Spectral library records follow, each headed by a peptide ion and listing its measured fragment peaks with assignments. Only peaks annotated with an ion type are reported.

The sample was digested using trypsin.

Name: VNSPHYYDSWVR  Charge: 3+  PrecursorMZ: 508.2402
110.071 ... 100 Imm-H
136.076 ... 75 Imm-Y
159.091 ... 30 Imm-W
175.118 ... 51 y1
535.262 ... 17 b5
547.299 ... 32 y4
563.259 ... 27 y8++
825.389 ... 44 y6
988.453 ... 68 y7
1222.572 ... 12 y9
How sure: 0.99

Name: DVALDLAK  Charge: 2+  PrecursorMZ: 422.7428
129.102 ... 40 y1-H2O
147.113 ... 10 y1
187.108 ... 100 a2
201.123 ... 4 y2-NH3
215.105 ... 20 b2
218.150 ... 9 y2
300.156 ... 17 int ALD
331.230 ... 8 y3
413.241 ... 7 int ALDL
446.255 ... 8 y4
559.340 ... 12 y5
630.382 ... 79 y6
How sure: 0.99